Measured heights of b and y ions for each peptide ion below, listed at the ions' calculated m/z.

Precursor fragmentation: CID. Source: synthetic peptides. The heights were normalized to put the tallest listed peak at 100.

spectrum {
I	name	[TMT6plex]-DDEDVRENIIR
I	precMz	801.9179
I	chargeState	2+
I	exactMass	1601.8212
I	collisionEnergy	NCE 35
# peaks
288.2030,1 (y2) | 345.1971,24 (b1) | 401.2871,3 (y3) | 450.2747,23 (y7²⁺) | 460.2241,33 (b2) | 507.7882,3 (y8²⁺) | 515.3300,20 (y4) | 572.3094,27 (y9²⁺) | 589.2667,9 (b3) | 601.7780,2 (b8²⁺)
629.8229,100 (y10²⁺) | 644.3726,9 (y5) | 658.3200,4 (b9²⁺) | 704.2936,84 (b4) | 714.8621,22 (b10²⁺) | 899.5421,63 (y7) | 959.4631,4 (b6) | 1014.5691,10 (y8) | 1088.5057,10 (b7) | 1143.6117,21 (y9)
1202.5487,3 (b8) | 1258.6385,16 (y10) | 1315.6327,2 (b9) | 1428.7168,15 (b10)
}

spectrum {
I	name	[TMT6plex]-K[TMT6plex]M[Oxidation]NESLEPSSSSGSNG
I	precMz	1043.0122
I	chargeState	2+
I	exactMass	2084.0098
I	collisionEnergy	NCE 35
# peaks
421.1678,2 (y5) | 508.1998,4 (y6) | 587.4281,8 (b1) | 595.2318,4 (y7) | 682.2639,2 (y8) | 702.3839,3 (b8²⁺) | 734.4635,4 (b2) | 745.8999,3 (b9²⁺) | 779.3166,100 (y9) | 789.4159,5 (b10²⁺)
832.9319,5 (b11²⁺) | 848.5064,5 (b3) | 876.4479,10 (b12²⁺) | 904.9587,13 (b13²⁺) | 908.3592,9 (y10) | 948.4747,16 (b14²⁺) | 977.5490,19 (b4) | 1005.4962,33 (b15²⁺) | 1021.4432,7 (y11) | 1064.5811,5 (b5)
1108.4753,3 (y12) | 1177.6652,19 (b6) | 1237.5178,1 (y13) | 1306.7078,98 (b7) | 1403.7605,1 (b8) | 1490.7925,5 (b9) | 1498.5962,1 (y15) | 1577.8246,2 (b10)
}

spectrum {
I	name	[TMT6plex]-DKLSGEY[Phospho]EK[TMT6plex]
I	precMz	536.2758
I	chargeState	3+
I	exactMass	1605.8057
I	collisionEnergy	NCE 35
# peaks
293.6917,1 (b3²⁺) | 337.2077,5 (b4²⁺) | 345.1971,2 (b1) | 365.7185,6 (b5²⁺) | 374.6776,6 (y3²⁺) | 376.2757,43 (y1) | 430.2398,48 (b6²⁺) | 439.1989,19 (y4²⁺) | 467.7097,100 (y5²⁺) | 473.2921,23 (b2)
505.3183,43 (y2) | 511.2257,78 (y6²⁺) | 551.7546,23 (b7²⁺) | 567.7677,14 (y7²⁺) | 586.3762,50 (b3) | 616.2759,18 (b8²⁺) | 631.8152,2 (y8²⁺) | 673.4082,53 (b4) | 730.4297,18 (b5) | 748.3480,41 (y3)
859.4723,8 (b6) | 877.3906,2 (y4) | 934.4120,5 (y5) | 1021.4441,2 (y6)
}

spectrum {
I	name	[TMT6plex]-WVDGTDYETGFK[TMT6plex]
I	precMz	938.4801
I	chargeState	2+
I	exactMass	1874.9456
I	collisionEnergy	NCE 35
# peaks
376.2757,11 (y1) | 416.2495,17 (b1) | 487.2632,3 (y6²⁺) | 515.3179,13 (b2) | 523.3442,4 (y2) | 580.3656,10 (y3) | 630.3448,100 (b3) | 681.4133,23 (y4) | 687.3663,3 (b4) | 788.4140,5 (b5)
810.4559,6 (y5) | 903.4410,46 (b6) | 973.5192,49 (y6) | 1066.5043,5 (b7) | 1088.5461,8 (y7) | 1189.5939,3 (y8) | 1195.5469,15 (b8) | 1246.6154,90 (y9) | 1296.5946,4 (b9) | 1353.6160,2 (b10)
1361.6422,19 (y10) | 1460.7107,17 (y11) | 1500.6844,7 (b11)
}

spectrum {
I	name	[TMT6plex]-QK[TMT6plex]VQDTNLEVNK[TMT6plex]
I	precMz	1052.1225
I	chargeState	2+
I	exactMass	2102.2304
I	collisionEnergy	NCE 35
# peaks
358.2288,8 (b1) | 376.2757,32 (y1) | 473.2820,12 (y6²⁺) | 490.3187,58 (y2) | 589.3871,75 (y3) | 636.8693,11 (b7²⁺) | 693.4113,11 (b8²⁺) | 694.8828,3 (y10²⁺) | 715.4867,64 (b2) | 718.4297,34 (y4)
757.9326,29 (b9²⁺) | 807.4668,10 (b10²⁺) | 814.5551,54 (b3) | 831.5137,29 (y5) | 864.4882,23 (b11²⁺) | 873.5117,47 (y11²⁺) | 942.6136,52 (b4) | 945.5566,22 (y6) | 1046.6044,3 (y7) | 1057.6406,100 (b5)
1158.6884,11 (b6) | 1161.6312,29 (y8) | 1272.7312,37 (b7) | 1289.6898,31 (y9) | 1385.8153,25 (b8) | 1388.7583,25 (y10) | 1514.8579,55 (b9) | 1613.9263,27 (b10) | 1727.9692,22 (b11) | 1746.0161,21 (y11)
}

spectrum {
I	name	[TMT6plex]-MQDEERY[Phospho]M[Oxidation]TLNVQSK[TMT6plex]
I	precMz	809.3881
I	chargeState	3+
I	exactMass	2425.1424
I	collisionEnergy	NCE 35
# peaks
361.2107,2 (b1) | 376.2757,10 (y1) | 459.2845,2 (y6²⁺) | 463.3078,16 (y2) | 489.2693,5 (b2) | 509.8083,2 (y7²⁺) | 591.3663,23 (y3) | 604.2962,31 (b3) | 631.2597,4 (b7²⁺) | 690.4348,11 (y4)
704.8409,2 (y9²⁺) | 733.3388,14 (b4) | 782.8914,100 (y10²⁺) | 804.4777,3 (y5) | 847.4127,1 (y11²⁺) | 862.3814,7 (b5) | 868.8647,18 (b11²⁺) | 911.9340,13 (y12²⁺) | 917.5618,6 (y6) | 918.3990,25 (b12²⁺)
969.4475,5 (y13²⁺) | 982.4283,12 (b13²⁺) | 1018.4825,5 (b6) | 1025.9442,5 (b14²⁺) | 1261.5122,1 (b7)
}

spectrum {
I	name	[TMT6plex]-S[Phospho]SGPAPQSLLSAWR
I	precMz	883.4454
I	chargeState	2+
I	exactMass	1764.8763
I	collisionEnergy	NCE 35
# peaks
361.1983,6 (y2) | 397.1686,12 (b1) | 432.2354,8 (y3) | 484.2006,4 (b2) | 519.2674,20 (y4) | 529.2931,5 (y9²⁺) | 541.2220,13 (b3) | 564.8116,1 (y10²⁺) | 613.3380,4 (y11²⁺) | 632.3515,17 (y5)
638.2748,3 (b4) | 641.8488,4 (y12²⁺) | 685.3647,3 (y13²⁺) | 709.3120,51 (b5) | 745.4355,13 (y6) | 806.3647,17 (b6) | 832.4676,30 (y7) | 934.4233,11 (b7) | 960.5261,4 (y8) | 1021.4553,2 (b8)
1057.5789,100 (y9) | 1128.6160,5 (y10) | 1134.5394,4 (b9) | 1225.6688,35 (y11) | 1247.6234,17 (b10) | 1282.6902,28 (y12) | 1334.6555,2 (b11) | 1369.7223,38 (y13) | 1405.6926,3 (b12) | 1591.7719,9 (b13)
}

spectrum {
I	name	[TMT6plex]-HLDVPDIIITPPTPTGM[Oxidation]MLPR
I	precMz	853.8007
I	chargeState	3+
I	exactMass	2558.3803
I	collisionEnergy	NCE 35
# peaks
272.1717,1 (y2) | 453.7478,7 (b6²⁺) | 459.7304,2 (y8²⁺) | 510.2898,20 (b7²⁺) | 558.7806,1 (y10²⁺) | 566.8318,28 (b8²⁺) | 595.3401,2 (b3) | 607.3070,100 (y11²⁺) | 623.3738,19 (b9²⁺) | 657.8309,13 (y12²⁺)
673.8977,24 (b10²⁺) | 694.4086,8 (b4) | 714.3729,3 (y13²⁺) | 722.4241,4 (b11²⁺) | 770.9504,1 (b12²⁺) | 821.4008,4 (y7) | 827.4570,2 (y15²⁺) | 906.4882,3 (b6) | 918.4536,4 (y8) | 933.4968,1 (y17²⁺)
1019.5723,7 (b7) | 1088.0732,2 (b18²⁺) | 1116.5540,7 (y10) | 1132.6564,7 (b8) | 1144.6152,12 (b19²⁺) | 1213.6068,45 (y11) | 1245.7405,6 (b9) | 1314.6544,8 (y12) | 1346.7881,20 (b10)
}

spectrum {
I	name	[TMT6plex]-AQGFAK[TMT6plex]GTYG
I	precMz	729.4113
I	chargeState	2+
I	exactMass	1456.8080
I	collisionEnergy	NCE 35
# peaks
239.1026,1 (y2) | 301.2073,26 (b1) | 377.7185,2 (y5²⁺) | 413.2370,2 (y6²⁺) | 429.2659,28 (b2) | 486.2874,14 (b3) | 531.3290,39 (b6²⁺) | 559.8398,20 (b7²⁺) | 579.3113,3 (y9²⁺) | 610.3636,100 (b8²⁺)
633.3558,27 (b4) | 691.8953,62 (b9²⁺) | 704.3929,17 (b5) | 754.4297,22 (y5) | 825.4668,23 (y6) | 972.5352,13 (y7) | 1029.5566,38 (y8) | 1061.6508,3 (b6) | 1157.6152,25 (y9)
}

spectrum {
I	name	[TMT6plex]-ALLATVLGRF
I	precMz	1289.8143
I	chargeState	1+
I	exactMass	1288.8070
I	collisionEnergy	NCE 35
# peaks
414.2914,10 (b2) | 492.2929,2 (y4) | 527.3754,21 (b3) | 591.3613,2 (y5) | 598.4125,25 (b4) | 692.4090,2 (y6) | 699.4603,32 (b5) | 763.4461,4 (y7) | 798.5287,33 (b6) | 876.5302,3 (y8)
911.6127,40 (b7) | 968.6342,17 (b8) | 989.6143,3 (y9) | 1124.7354,100 (b9)
}

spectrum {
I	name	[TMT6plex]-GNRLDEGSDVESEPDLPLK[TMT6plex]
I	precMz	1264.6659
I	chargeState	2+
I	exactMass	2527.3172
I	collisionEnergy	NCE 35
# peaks
376.2757,8 (y1) | 489.3598,3 (y2) | 557.3357,2 (b3) | 586.4125,29 (y3) | 587.2885,9 (b9²⁺) | 670.4198,2 (b4) | 699.4966,100 (y4) | 701.3440,5 (b11²⁺) | 779.4141,2 (y12²⁺) | 785.4467,41 (b5)
809.3813,3 (b13²⁺) | 814.5236,2 (y5) | 911.5764,50 (y6) | 914.4893,13 (b6) | 915.4212,9 (b15²⁺) | 929.9596,2 (y15²⁺) | 971.5108,3 (b7) | 986.5016,1 (y16²⁺) | 1020.4896,1 (b17²⁺) | 1040.6189,3 (y7)
1058.5428,1 (b8) | 1064.5522,3 (y17²⁺) | 1077.0316,7 (b18²⁺) | 1121.5736,5 (y18²⁺) | 1127.6510,19 (y8) | 1173.5697,59 (b9) | 1256.6936,2 (y9) | 1272.6382,2 (b10) | 1355.7620,40 (y10) | 1401.6808,27 (b11)
1470.7889,5 (y11) | 1488.7128,2 (b12) | 1557.8209,2 (y12) | 1614.8424,21 (y13) | 1617.7554,42 (b13) | 1714.8081,2 (b14) | 1743.8850,24 (y14) | 1829.8351,97 (b15) | 1942.9192,19 (b16)
}

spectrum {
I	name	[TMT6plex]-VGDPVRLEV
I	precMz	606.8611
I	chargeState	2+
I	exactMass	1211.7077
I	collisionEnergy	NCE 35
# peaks
329.2386,2 (b1) | 386.2601,1 (b2) | 427.2583,3 (b6²⁺) | 483.8003,2 (b7²⁺) | 501.2870,93 (b3) | 548.3217,9 (b8²⁺) | 697.4082,2 (b5) | 712.4352,100 (y6) | 827.4622,2 (y7) | 884.4836,4 (y8)
}